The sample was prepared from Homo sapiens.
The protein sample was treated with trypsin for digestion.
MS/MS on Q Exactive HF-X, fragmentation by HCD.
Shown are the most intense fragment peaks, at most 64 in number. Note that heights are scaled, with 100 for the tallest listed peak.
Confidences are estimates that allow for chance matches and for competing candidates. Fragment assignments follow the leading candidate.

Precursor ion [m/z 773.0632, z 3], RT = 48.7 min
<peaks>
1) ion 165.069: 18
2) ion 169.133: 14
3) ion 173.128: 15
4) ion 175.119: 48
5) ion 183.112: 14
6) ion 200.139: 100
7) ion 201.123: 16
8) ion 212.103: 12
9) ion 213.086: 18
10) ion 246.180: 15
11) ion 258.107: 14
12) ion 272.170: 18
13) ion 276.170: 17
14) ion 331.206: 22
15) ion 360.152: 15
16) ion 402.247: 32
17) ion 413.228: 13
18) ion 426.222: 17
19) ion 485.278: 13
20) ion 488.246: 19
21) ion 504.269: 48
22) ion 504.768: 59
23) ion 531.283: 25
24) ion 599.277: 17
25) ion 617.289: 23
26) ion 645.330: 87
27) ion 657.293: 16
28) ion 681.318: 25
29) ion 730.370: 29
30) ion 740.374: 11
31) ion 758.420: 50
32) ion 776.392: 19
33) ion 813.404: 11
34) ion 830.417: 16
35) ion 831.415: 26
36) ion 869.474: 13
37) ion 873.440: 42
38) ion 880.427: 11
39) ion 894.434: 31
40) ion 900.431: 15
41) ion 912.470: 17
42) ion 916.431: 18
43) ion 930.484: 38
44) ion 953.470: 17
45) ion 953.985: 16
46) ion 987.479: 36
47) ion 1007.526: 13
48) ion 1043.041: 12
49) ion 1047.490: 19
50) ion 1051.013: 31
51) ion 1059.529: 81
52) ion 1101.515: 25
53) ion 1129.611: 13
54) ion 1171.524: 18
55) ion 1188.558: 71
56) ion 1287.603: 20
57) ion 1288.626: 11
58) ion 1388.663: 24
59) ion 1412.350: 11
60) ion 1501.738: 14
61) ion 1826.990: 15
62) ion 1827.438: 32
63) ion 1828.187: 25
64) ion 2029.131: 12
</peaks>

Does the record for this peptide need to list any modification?
None.

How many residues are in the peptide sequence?
The peptide is 21 residues long.

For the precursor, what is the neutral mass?
Subtract 1.00728 from the m/z and multiply the result by 3: 2316.168 Da.

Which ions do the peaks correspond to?
173.128: TV-CO internal; 175.119: y1; 183.112: b2-NH3; 200.139: b2; 201.123: TV internal; 213.086: PD internal; 258.107: EAG internal; 276.170: FK internal; 331.206: y3; 360.152: PDF internal; 402.247: y4; 488.246: KPDF internal; 531.283: y5; 617.289: PDFKE internal; 645.330: y6; 730.370: PDFKEL internal; 758.420: y7; 873.440: y8; 912.470: b8-NH3; 953.470: y17++; 987.479: y9; 1051.013: y19-NH3++; 1059.529: y19++; 1101.515: y10; 1129.611: b10; 1171.524: y11-NH3; 1188.558: y11; 1287.603: y12; 1388.663: y13; 1501.738: y14

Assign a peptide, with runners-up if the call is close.
AKPDFKELTVSNNDINEAGVR - near certain